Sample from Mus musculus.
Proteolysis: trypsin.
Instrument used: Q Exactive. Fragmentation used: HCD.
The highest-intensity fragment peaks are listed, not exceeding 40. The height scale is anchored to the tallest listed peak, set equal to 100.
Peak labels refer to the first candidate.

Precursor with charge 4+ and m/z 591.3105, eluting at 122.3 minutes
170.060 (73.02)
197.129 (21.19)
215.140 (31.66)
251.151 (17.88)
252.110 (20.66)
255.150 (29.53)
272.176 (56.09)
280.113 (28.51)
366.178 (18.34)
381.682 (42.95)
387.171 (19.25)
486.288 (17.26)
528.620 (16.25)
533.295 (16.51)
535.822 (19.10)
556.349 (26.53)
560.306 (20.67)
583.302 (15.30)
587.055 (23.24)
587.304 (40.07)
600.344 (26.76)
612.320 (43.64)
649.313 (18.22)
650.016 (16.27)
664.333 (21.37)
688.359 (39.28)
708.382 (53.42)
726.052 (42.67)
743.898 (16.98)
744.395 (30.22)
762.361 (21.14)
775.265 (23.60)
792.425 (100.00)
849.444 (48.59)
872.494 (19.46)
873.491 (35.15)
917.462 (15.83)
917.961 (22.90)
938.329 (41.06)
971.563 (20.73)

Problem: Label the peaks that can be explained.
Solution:
560.306  y(5)
872.494  y(8)
971.563  y(9)
486.288  y(9)++
535.822  y(10)++
600.344  y(11)++
708.382  y(13)++
743.898  y(14)++
792.425  y(15)++
528.620  y(15)+++
849.444  y(16)++
612.320  y(17)+++
650.016  y(18)+++
688.359  y(19)+++
726.052  y(20)+++
762.361  b(6)-NH3
381.682  b(6)-NH3++
272.176  a(2)
587.055  prec-NH3++++
197.129  internal VP
251.151  internal IH
252.110  internal HN
366.178  internal DIH
587.304  prec-NH3++++ isotope
744.395  y(14)++ isotope

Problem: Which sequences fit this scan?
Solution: WIDIHNPATN(deam)EVVGRVPQSTK, probability 98%

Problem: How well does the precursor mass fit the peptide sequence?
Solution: With a calculated m/z of 591.3092, the error comes to +2.2 ppm.

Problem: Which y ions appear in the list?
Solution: y5, y8, y9, y10, y11, y13, y14, y15, y16, y17, y18, y19 and y20.

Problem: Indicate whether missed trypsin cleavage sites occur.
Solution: 1, located after R15.

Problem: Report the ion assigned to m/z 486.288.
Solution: You are looking at y(9)++ at m/z 486.288, which corresponds to the last 9 residues (VGRVPQSTK), charge 2+.